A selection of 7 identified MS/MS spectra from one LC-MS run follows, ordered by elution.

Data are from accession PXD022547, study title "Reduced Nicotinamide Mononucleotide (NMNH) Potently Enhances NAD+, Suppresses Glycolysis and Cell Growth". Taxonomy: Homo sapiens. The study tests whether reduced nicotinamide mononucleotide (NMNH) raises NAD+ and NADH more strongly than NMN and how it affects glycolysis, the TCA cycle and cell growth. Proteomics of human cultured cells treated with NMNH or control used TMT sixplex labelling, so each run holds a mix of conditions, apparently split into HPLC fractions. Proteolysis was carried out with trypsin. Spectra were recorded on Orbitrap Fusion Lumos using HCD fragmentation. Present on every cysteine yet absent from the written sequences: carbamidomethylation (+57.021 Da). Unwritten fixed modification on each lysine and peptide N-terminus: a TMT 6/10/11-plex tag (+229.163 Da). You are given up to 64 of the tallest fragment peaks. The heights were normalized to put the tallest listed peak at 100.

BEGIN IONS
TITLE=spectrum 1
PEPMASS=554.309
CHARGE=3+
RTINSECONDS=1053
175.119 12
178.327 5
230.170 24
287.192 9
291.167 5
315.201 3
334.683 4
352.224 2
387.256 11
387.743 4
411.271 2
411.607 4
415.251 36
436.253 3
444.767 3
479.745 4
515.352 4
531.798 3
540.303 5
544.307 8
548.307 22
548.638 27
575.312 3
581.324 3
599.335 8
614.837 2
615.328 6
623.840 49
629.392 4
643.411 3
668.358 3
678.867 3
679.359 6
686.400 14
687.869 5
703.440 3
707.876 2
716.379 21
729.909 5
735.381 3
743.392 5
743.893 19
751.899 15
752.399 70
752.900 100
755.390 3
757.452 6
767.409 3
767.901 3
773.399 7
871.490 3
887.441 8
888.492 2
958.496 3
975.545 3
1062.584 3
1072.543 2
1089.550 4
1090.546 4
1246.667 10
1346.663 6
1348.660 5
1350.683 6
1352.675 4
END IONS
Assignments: {"175.119": "y1 +R", "703.440": "y4 +GNK", "352.224": "y4++", "387.743": "y5++ +A", "444.767": "y6++ +N", "975.545": "y7 +S", "1062.584": "y8 +S", "531.798": "y8++", "575.312": "y9++ +S", "1246.667": "y10 +P", "623.840": "y10++", "687.869": "y11++ +Q", "287.192": "b1 +G", "415.251": "b2 +Q", "599.335": "b4 +PS", "773.399": "b6 +SS", "887.441": "b7 +N", "515.352": "y2-NH3", "629.392": "y3-NH3", "315.201": "y3-NH3++", "757.452": "y5-NH3", "871.490": "y6-NH3", "436.253": "y6-NH3++", "614.837": "y10-H2O++", "615.328": "y10-NH3++", "678.867": "y11-H2O++", "679.359": "y11-NH3++", "581.324": "b4-H2O", "668.358": "b5-H2O", "755.390": "b6-H2O", "387.256": "a2", "548.307": "p-H2O+++", "548.638": "p-NH3+++", "230.170": "tag ion"}
Putative peptide: GQPSSSNAGNKR (99%)
Elemental formula: C62[13C]8H119N21[15N]2O23; Bonds covered: 9 of 11; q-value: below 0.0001; Observed mass: 1659.905 Da

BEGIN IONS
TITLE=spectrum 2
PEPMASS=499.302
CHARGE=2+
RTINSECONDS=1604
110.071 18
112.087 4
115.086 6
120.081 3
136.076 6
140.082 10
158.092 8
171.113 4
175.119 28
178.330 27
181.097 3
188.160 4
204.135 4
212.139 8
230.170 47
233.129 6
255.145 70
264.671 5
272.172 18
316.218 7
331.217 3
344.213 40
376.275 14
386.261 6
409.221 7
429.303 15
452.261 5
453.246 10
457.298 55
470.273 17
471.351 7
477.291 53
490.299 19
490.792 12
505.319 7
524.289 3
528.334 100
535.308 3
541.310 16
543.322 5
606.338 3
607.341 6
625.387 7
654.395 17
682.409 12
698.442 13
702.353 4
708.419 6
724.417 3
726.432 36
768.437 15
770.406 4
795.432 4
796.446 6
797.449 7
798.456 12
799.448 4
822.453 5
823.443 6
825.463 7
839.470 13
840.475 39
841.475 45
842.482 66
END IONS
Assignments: {"175.119": "y1 +R", "272.172": "y2 +P", "470.273": "y4 +PT", "541.310": "y5 +A", "654.395": "y6 +L", "344.213": "b1 +N", "457.298": "b2 +L", "528.334": "b3 +A", "625.387": "b4 +P", "726.432": "b5 +T", "158.092": "y1-NH3", "255.145": "y2-NH3", "452.261": "y4-H2O", "453.246": "y4-NH3", "708.419": "b5-H2O", "316.218": "a1", "429.303": "a2", "698.442": "a5", "490.299": "p-H2O++", "490.792": "p-NH3++", "112.087": "Imm-R-NH3", "230.170": "tag ion"}
Putative peptide: NLAPTPR (99%)
Elemental formula: C41[13C]4H77N12[15N]O12; Bonds covered: 6 of 6; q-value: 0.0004; Observed mass: 996.589 Da

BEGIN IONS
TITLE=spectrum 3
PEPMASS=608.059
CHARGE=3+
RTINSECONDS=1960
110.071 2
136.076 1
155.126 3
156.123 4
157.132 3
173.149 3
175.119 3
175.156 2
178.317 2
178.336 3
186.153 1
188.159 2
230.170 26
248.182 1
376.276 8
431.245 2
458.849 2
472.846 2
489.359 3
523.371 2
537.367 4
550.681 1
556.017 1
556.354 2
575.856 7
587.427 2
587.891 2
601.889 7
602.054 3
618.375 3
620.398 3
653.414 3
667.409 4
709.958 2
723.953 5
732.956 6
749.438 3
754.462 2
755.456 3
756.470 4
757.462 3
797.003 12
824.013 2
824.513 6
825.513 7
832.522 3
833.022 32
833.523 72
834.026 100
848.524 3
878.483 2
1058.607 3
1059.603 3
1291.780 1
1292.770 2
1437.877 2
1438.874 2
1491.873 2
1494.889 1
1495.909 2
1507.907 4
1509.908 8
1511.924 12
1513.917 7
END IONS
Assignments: {"376.276": "y1 +K", "489.359": "y2 +L", "620.398": "y3 +M", "749.438": "y4 +E", "878.483": "y5 +E", "618.375": "y6++ +K", "587.427": "b1 +K", "472.846": "b2++ +K", "537.367": "b3++ +E", "601.889": "b4++ +E", "667.409": "b5++ +M", "723.953": "b6++ +L", "602.054": "p-H2O+++", "230.170": "tag ion"}
Putative peptide: KKEEMLK (85%)
Elemental formula: C71[13C]16H152N14[15N]4O20S; Bonds covered: 6 of 6; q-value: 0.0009; Observed mass: 1821.155 Da

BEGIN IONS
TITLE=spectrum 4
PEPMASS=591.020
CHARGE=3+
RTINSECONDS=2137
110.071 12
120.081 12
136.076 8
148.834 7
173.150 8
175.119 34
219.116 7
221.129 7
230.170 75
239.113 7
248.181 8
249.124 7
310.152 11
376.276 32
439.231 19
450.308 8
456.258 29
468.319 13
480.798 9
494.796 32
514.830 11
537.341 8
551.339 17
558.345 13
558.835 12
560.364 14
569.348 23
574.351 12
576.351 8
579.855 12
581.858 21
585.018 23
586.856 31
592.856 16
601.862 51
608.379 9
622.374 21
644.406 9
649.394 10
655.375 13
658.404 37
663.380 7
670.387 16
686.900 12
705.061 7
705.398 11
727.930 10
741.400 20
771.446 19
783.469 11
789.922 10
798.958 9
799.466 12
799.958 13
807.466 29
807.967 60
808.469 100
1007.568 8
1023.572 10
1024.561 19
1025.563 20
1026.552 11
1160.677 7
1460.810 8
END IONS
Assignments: {"175.119": "y1 +R", "456.258": "y4 +PPS", "569.348": "y5 +L", "670.387": "y6 +T", "783.469": "y7 +I", "727.930": "y11++", "494.796": "b5++", "551.339": "b6++ +I", "601.862": "b7++ +T", "658.404": "b8++ +L", "439.231": "y4-NH3", "592.856": "b7-H2O++", "649.394": "b8-H2O++", "585.018": "p-H2O+++", "230.170": "tag ion"}
Putative peptide: SGKQEITLPPSR (99%)
Elemental formula: C72[13C]8H137N19[15N]2O23; Bonds covered: 6 of 11; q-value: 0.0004; Observed mass: 1770.038 Da

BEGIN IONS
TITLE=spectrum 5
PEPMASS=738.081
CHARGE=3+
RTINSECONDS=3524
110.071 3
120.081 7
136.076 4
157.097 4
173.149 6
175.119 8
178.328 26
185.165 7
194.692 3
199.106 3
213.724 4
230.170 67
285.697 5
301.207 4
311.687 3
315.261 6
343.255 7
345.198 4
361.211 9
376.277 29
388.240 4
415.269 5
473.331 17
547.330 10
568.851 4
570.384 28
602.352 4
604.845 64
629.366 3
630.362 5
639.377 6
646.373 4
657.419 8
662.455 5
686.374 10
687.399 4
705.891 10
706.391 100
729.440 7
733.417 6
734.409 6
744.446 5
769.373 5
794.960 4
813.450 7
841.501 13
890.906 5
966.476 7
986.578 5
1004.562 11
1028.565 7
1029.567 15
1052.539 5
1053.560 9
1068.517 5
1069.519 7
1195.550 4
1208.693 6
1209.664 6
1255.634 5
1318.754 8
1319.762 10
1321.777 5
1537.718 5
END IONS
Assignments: {"376.277": "y1 +K", "473.331": "y2 +P", "570.384": "y3 +P", "285.697": "y3++", "657.419": "y4 +S", "744.446": "y5 +S", "841.501": "y6 +P", "1004.562": "y7 +Y", "361.211": "b1 +M", "547.330": "b5++", "1208.693": "b6 +D", "604.845": "b6++", "686.374": "b7++ +Y", "120.081": "Imm-F", "136.076": "Imm-Y", "230.170": "tag ion"}
Putative peptide: MLFKDDYPSSPPK (99%)
Elemental formula: C94[13C]12H165N18[15N]3O27S; Bonds covered: 9 of 12; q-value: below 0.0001; Observed mass: 2211.221 Da

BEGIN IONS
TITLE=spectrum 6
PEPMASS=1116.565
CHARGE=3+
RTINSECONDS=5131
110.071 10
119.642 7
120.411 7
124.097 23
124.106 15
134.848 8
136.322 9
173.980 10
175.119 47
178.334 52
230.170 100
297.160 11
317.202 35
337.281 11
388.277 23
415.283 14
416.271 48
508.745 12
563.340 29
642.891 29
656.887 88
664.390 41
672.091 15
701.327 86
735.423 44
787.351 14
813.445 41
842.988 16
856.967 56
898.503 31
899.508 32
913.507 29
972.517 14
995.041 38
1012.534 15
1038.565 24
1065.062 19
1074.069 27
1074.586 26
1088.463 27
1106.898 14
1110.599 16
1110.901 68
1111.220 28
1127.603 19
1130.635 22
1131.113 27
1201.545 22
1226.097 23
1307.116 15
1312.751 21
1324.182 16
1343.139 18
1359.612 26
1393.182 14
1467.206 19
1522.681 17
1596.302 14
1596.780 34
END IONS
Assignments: {"175.119": "y1 +R", "701.327": "y5", "1088.463": "y9", "1201.545": "y10 +L", "1359.612": "y12 +SA", "1522.681": "y13 +Y", "1393.182": "y23++", "317.202": "b1 +S", "416.271": "b2 +V", "563.340": "b3 +F", "664.390": "b4 +T", "735.423": "b5 +A", "1312.751": "b8 +YGK", "656.887": "b8++", "813.445": "b11++ +PSE", "856.967": "b12++ +S", "913.507": "b13++ +I", "995.041": "b14++ +Y", "1038.565": "b15++ +S", "1074.069": "b16++ +A", "1324.182": "b21++", "1065.062": "b16-H2O++", "388.277": "a2", "1110.901": "p-NH3+++", "230.170": "tag ion"}
Putative peptide: SVFTAYGKPSESIYSALSANDYFSER (99%)
Elemental formula: C146[13C]8H229N33[15N]2O48; Bonds covered: 15 of 25; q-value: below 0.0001; Observed mass: 3346.673 Da

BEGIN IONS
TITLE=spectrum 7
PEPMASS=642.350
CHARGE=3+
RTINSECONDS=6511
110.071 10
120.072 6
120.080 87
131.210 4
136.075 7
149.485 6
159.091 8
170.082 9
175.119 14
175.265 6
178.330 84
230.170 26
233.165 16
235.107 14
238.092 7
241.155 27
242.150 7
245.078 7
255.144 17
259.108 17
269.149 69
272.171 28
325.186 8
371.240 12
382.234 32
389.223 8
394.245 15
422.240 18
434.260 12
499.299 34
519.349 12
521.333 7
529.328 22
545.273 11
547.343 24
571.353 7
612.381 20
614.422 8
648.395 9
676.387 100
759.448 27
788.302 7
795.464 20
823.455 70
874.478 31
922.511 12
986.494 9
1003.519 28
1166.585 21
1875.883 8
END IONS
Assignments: {"175.119": "y1 +R", "272.171": "y2 +P", "371.240": "y3 +V", "499.299": "y4 +Q", "612.381": "y5 +I", "759.448": "y6 +F", "874.478": "y7 +D", "1003.519": "y8 +E", "434.260": "b2 +GF", "547.343": "b3 +L", "676.387": "b4 +E", "823.455": "b5 +F", "1166.585": "b8 +VED", "255.144": "y2-NH3", "986.494": "y8-NH3", "529.328": "b3-H2O", "519.349": "a3", "648.395": "a4", "795.464": "a5", "242.150": "IQ internal", "245.078": "ED internal", "325.186": "QVP internal", "120.080": "Imm-F", "230.170": "tag ion"}
Putative peptide: GFLEFVEDFIQVPR (99%)
Elemental formula: C89[13C]4H138N19[15N]O24; Bonds covered: 12 of 13; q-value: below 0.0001; Observed mass: 1924.028 Da